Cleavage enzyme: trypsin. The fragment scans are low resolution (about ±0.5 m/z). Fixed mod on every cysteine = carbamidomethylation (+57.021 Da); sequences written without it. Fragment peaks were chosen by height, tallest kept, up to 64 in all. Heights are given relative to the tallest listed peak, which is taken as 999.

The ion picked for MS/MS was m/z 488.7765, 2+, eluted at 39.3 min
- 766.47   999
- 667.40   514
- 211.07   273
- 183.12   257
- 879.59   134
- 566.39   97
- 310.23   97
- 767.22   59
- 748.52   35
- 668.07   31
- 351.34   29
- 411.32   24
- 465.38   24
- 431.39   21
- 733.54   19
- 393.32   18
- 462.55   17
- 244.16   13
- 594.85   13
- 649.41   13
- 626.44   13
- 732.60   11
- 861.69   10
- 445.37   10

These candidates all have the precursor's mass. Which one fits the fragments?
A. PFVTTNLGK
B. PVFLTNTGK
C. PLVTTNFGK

Answer: C
Matched b and y ions: 4 for A, 1 for B and 10 for C.

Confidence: 99%
What each peak is: 183.12 (a2), 211.07 (b2), 310.23 (b3), 351.34 (y3), 393.32 (b4-18), 411.32 (b4), 431.39 (y8-18(2+)), 465.38 (y4), 566.39 (y5), 626.44 (b6), 649.41 (y6-18), 667.40 (y6), 748.52 (y7-18), 766.47 (y7), 879.59 (y8)